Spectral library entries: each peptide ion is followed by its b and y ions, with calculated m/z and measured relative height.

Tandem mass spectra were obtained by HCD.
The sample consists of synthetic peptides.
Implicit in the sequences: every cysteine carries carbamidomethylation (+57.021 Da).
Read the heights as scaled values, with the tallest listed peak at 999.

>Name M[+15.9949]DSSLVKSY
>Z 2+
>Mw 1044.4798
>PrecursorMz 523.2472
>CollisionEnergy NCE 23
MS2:
397.208=999 = y3,
263.070=862 = b2,
269.113=619 = y2,
182.081=540 = y1,
496.277=464 = y4,
783.425=432 = y7,
649.286=400 = b6,
696.393=362 = y6,
432.710=295 = b8^2,
350.102=288 = b3,
864.413=235 = b8,
609.361=200 = y5,
550.218=197 = b5,
777.381=119 = b7,
898.452=119 = y8,
437.134=88 = b4,
389.194=22 = b7^2,
392.216=16 = y7^2,
348.700=12 = y6^2,
305.184=10 = y5^2
//

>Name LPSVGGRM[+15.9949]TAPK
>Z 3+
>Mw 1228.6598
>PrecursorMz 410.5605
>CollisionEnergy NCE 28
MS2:
558.795=999 = y11^2,
510.269=743 = y10^2,
244.166=244 = y2,
466.753=169 = y9^2,
417.219=122 = y8^2,
211.144=76 = b2,
147.113=62 = y1,
833.430=47 = y8,
315.203=24 = y3,
932.498=16 = y9,
1019.530=13 = y10
//

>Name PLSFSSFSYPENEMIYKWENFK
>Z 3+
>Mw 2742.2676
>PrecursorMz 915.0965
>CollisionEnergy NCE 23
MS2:
1267.073=999 = y20^2,
864.409=658 = y13^2,
211.144=469 = b2,
989.456=466 = y15^2,
298.176=349 = b3,
1062.990=318 = y16^2,
1106.506=310 = y17^2,
945.940=246 = y14^2,
853.409=223 = b8,
1223.557=205 = y19^2,
1323.615=195 = y21^2,
1014.504=153 = y7,
723.346=133 = y5,
532.277=132 = b5,
751.361=130 = y11^2,
1727.810=113 = y13,
445.245=112 = b4,
408.224=97 = y3,
766.377=86 = b7,
147.113=80 = y1
//

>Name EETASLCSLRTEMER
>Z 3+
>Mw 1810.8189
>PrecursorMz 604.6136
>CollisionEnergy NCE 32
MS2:
691.332=999 = y11^2,
777.374=469 = y13^2,
726.850=351 = y12^2,
591.274=326 = y9^2,
647.816=276 = y10^2,
511.258=85 = y8^2,
175.119=77 = y1,
467.742=51 = y7^2,
259.092=47 = b2,
841.895=21 = y14^2,
665.292=19 = y5,
435.202=14 = y3
//

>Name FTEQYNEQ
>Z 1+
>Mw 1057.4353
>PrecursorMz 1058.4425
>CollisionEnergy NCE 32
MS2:
249.123=999 = b2,
506.225=794 = b4,
147.076=636 = y1,
378.166=462 = b3,
669.288=440 = b5,
276.119=311 = y2,
553.225=191 = y4,
912.373=131 = b7,
390.162=122 = y3,
783.331=77 = b6
//

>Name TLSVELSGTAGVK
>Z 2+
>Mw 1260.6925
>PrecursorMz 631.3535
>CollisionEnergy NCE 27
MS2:
1047.568=999 = y11,
861.468=617 = y9,
215.139=436 = b2,
619.341=360 = y7,
732.425=338 = y8,
960.536=225 = y10,
532.309=170 = y6,
302.171=138 = b3,
147.113=50 = y1,
530.282=42 = b5,
374.240=39 = y4,
303.203=29 = y3,
475.287=27 = y5,
401.239=23 = b4,
580.830=11 = y12^2,
310.174=9 = y7^2,
524.288=8 = y11^2
//

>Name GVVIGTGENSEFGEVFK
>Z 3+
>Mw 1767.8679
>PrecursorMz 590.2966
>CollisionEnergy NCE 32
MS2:
726.382=999 = y6,
579.314=652 = y5,
256.166=462 = b3,
294.181=410 = y2,
157.097=289 = b2,
855.425=245 = y7,
147.113=183 = y1,
393.250=179 = y3,
942.457=174 = y8,
1056.500=125 = y9,
363.695=83 = y6^2,
369.250=61 = b4,
522.292=60 = y4,
856.430=53 = y16^2,
757.362=41 = y14^2,
1185.542=38 = y10
//

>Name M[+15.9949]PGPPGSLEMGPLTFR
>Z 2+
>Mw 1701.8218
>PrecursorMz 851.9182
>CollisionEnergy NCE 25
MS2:
729.874=999 = y14^2,
701.363=778 = y13^2,
1304.667=354 = y12,
1401.719=301 = y13,
245.095=215 = b2,
778.401=175 = y15^2,
821.434=169 = y7,
690.393=159 = y6,
1458.741=151 = y14,
950.476=145 = y8,
1063.560=125 = y9,
302.117=123 = b3,
652.837=78 = y12^2,
633.372=61 = y5,
1150.593=58 = y10,
1207.614=50 = y11,
423.235=49 = y3,
399.170=39 = b4,
322.187=34 = y2,
553.244=25 = b6,
1013.443=24 = b10,
175.119=23 = y1
//

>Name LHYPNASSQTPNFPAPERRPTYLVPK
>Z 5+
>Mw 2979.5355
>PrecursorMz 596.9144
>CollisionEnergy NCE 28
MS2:
628.016=999 = y16^3,
661.699=365 = y17^3,
244.166=242 = y2,
733.395=231 = y19^3,
696.346=222 = b6,
414.214=204 = b3,
625.309=156 = b5,
251.150=153 = b2,
704.385=133 = y18^3,
762.406=104 = y20^3,
941.520=97 = y16^2,
550.262=59 = b10^2,
313.158=58 = b5^2,
783.378=58 = b7,
348.677=55 = b6^2,
595.665=51 = y15^3,
392.193=50 = b7^2,
147.113=36 = y1,
992.044=30 = y17^2,
998.469=29 = b9,
508.628=29 = y13^3,
835.972=28 = y14^2,
892.994=27 = y15^2,
435.709=23 = b8^2,
557.651=22 = y14^3,
565.346=16 = y9^2,
499.738=14 = b9^2
//

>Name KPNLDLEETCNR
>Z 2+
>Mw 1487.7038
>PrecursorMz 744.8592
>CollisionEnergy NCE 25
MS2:
680.812=999 = y11^2,
1263.563=546 = y10,
1360.616=499 = y11,
921.409=463 = y7,
1036.436=413 = y8,
568.309=302 = b5,
679.283=237 = y5,
226.155=228 = b2,
453.282=200 = b4,
1149.521=198 = y9,
939.478=171 = b8,
808.325=168 = y6,
810.436=162 = b7,
175.119=145 = y1,
550.240=88 = y4,
632.285=83 = y10^2,
289.162=70 = y2
//

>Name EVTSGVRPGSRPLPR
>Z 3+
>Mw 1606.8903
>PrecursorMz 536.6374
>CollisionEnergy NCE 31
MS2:
690.397=999 = y13^2,
482.309=463 = y4,
485.751=409 = b10^2,
563.802=372 = b11^2,
639.873=280 = y12^2,
175.119=244 = y1,
229.118=235 = b2,
440.262=231 = y8^2,
717.397=126 = b14^2,
596.357=85 = y11^2,
739.931=68 = y14^2,
729.389=55 = b7
//

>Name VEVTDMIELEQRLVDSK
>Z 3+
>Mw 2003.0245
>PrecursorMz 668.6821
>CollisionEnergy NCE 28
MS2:
888.464=999 = y15^2,
229.118=841 = b2,
838.930=631 = y14^2,
234.145=339 = y2,
952.985=245 = y16^2,
788.406=217 = y13^2,
730.893=126 = y12^2,
665.372=112 = y11^2,
328.187=92 = b3,
349.172=77 = y3,
608.830=75 = y10^2,
1216.653=43 = y10,
1087.611=34 = y9,
1443.715=33 = b12,
845.484=32 = y7,
974.527=31 = y8,
147.113=29 = y1,
429.234=24 = b4,
1329.737=20 = y11,
448.240=17 = y4,
717.425=16 = y6,
561.324=12 = y5,
722.361=11 = b12^2,
423.246=11 = y7^2,
487.767=9 = y8^2,
675.302=9 = b6,
828.437=8 = b14^2,
1460.778=2 = y12,
359.216=2 = y6^2
//